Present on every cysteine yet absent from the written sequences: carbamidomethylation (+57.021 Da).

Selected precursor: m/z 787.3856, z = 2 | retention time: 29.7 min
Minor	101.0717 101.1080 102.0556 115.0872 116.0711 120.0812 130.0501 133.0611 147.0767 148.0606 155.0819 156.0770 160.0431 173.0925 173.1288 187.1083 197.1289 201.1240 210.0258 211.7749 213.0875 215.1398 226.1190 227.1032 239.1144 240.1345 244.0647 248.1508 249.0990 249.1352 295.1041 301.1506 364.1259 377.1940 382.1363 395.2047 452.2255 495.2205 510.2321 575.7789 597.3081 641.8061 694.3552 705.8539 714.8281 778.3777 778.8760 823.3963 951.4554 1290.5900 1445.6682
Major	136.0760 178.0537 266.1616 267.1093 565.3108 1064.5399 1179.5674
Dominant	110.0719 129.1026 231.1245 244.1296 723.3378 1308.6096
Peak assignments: [(452.2255, "y3"), (565.3108, "y4"), (694.3552, "y5"), (823.3963, "y6"), (951.4554, "y7"), (1064.5399, "y8"), (1179.5674, "y9"), (1308.6096, "y10"), (1445.6682, "y11"), (723.3378, "y11(2+)"), (266.1616, "b2"), (395.2047, "b3"), (510.2321, "b4"), (1290.5900, "y10-18"), (714.8281, "y11-17(2+)"), (248.1508, "b2-18"), (249.1352, "b2-17"), (377.1940, "b3-18"), (101.1080, "a1"), (778.3777, "parent-18(2+)"), (778.8760, "parent-17(2+)"), (239.1144, "internal-HE-28"), (249.0990, "internal-HE-18"), (267.1093, "internal-HE"), (364.1259, "internal-HED-18"), (382.1363, "internal-HED"), (495.2205, "internal-HEDL"), (101.0717, "imm Q"), (102.0556, "imm E"), (110.0719, "imm H"), (136.0760, "imm Y")]
First choice: KHEDLQEEIRNY
Estimated confidence: confident, 99%
Mods: none; Formula: C67H104N20O24; Precursor error: +2.2 ppm; Bond coverage: 9 of 11; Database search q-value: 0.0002; Observed mass: 1572.757 Da; Residues the ladder does not order: R10-Y12

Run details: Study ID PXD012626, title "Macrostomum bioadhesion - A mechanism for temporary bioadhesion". This one is from Macrostomum lignano. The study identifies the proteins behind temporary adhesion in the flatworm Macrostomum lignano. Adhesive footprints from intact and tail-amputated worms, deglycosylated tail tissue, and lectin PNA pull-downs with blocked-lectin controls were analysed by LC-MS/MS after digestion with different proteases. Experimental condition: strain: DV1; material: tail tissue; extract: deglycosylated. The digestion used Lys-N. Acquisition: HCD on Q Exactive.